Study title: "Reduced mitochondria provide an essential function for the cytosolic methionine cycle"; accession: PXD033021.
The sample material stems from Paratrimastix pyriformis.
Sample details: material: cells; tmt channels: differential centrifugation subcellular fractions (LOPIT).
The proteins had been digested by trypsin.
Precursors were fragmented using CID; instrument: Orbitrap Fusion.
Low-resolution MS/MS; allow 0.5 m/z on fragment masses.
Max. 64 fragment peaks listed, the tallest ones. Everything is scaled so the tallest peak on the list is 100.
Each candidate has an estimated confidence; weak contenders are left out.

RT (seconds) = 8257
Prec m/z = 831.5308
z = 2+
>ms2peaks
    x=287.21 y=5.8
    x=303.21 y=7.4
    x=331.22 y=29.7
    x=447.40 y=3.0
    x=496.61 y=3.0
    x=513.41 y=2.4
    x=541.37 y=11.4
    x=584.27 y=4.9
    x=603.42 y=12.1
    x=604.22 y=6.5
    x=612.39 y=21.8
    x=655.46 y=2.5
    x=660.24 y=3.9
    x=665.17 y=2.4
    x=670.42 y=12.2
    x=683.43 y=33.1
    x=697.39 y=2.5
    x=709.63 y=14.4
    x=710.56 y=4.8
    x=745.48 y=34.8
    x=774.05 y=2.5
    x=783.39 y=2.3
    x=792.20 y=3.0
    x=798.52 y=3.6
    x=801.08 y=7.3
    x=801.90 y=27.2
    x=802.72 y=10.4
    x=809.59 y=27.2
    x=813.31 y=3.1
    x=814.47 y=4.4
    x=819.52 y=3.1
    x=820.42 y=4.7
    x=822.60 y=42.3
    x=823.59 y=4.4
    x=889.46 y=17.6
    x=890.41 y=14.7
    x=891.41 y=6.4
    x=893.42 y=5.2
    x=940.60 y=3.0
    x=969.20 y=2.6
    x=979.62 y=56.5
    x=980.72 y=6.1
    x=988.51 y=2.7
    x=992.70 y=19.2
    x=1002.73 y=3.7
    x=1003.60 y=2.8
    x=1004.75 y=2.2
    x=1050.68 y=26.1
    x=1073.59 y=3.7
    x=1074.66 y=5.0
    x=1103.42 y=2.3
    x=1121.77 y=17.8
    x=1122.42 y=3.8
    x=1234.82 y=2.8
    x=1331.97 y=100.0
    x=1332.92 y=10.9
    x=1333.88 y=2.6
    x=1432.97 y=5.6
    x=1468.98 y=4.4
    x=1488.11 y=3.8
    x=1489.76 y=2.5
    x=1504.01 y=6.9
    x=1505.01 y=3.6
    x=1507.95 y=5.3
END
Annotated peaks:
670.42  y6
979.62  y9 +PLV
1050.68  y10 +A
1121.77  y11 +A
1234.82  y12 +I
1331.97  y13 +P
331.22  b1 +[TMT6plex]-T
541.37  b3 +PI
612.39  b4 +A
683.43  b5 +A
992.70  b8 +PLV
303.21  a1
513.41  a3
655.46  a5
822.60  precursor-H2O^2
980.72  y9 M+1
1332.92  y13 M+1
Top candidate: [TMT6plex]-TPIAAPLVPTALLR
ID confidence: 0.99
Modifications: a TMT 6/10/11-plex tag on the N-terminus
Chemical formula: C75[13C]4H137N18[15N]O19
Theoretical neutral mass: 1661.0443 Da
Mass error: +1.7 ppm
Intensity explained: 56%
Backbone bonds with an ion: 6 of 13
Protein: Uncharacterized protein (PAPYR_4028, A0ABQ8UL78)
Protein positions: 218-231
Taxon: Paratrimastix pyriformis
Order not fixed by the main ion series: P6-V8, P9-R14